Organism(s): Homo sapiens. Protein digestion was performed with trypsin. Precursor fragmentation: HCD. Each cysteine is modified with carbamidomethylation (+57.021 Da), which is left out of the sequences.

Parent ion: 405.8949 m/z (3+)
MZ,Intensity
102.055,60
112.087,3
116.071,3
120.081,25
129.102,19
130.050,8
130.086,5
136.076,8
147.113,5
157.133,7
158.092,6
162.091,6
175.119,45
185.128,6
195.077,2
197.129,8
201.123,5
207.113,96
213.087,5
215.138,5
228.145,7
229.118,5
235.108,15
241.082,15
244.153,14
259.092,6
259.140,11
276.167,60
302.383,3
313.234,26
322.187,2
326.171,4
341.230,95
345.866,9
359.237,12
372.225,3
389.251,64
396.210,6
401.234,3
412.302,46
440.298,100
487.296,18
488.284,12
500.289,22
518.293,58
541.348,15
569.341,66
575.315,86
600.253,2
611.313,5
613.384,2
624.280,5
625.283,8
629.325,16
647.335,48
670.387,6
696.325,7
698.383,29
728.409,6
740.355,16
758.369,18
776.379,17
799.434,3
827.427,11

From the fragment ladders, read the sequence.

Precursor m/z 405.8949, charge 3+, neutral mass 1214.663 Da.

y ladder as read from the C-terminus, with water plus a proton (19.018) as the base:
y1 175.119: +156.101 = R
y2 276.167: +101.048 = T
y3 389.251: +113.084 = L/I
y4 518.293: +129.042 = E
y5 647.335: +129.042 = E
y6 776.379: +129.044 = E
How far from the last y ion to MH+? 439.29 = residues not identified by this step

b series | from N-terminus | start H+ (1.007):
b2 228.145: +227.138 = a gap (could be A + R, or L/I + N, or Q + V, in either order)
b3 341.230: +113.085 = L/I
b4 440.298: +99.068 = V
b5 569.341: +129.043 = E
b6 698.383: +129.042 = E
b7 827.427: +129.044 = E
Final b -> MH+ less water: 370.23 = residues not identified by this step

From these steps alone: [227.138]LVEEELTR. Read L as L or I.

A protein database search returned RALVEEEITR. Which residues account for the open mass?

227.138 = RA (calculated 227.138)
Calculated mass 1214.662 Da; observed 1214.663 Da.

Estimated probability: 99%
Matched peaks: 102.055 is immonium E, 112.087 is immonium R-NH3, 157.133 is internal AL-CO, 158.092 is y1-NH3, 175.119 is y1, 185.128 is internal AL, 197.129 is internal IT-H2O, 201.123 is internal VE-CO, 215.138 is internal IT, 228.145 is b2, 229.118 is internal VE, 241.082 is internal EE-H2O, 259.092 is internal EE, 259.140 is y2-NH3, 276.167 is y2, 313.234 is a3, 341.230 is b3, 372.225 is y3-NH3, 389.251 is y3, 412.302 is a4, 440.298 is b4, 518.293 is y4, 541.348 is a5, 569.341 is b5, 629.325 is y5-H2O, 647.335 is y5, 670.387 is a6, 698.383 is b6, 758.369 is y6-H2O, 776.379 is y6, 799.434 is a7, 827.427 is b7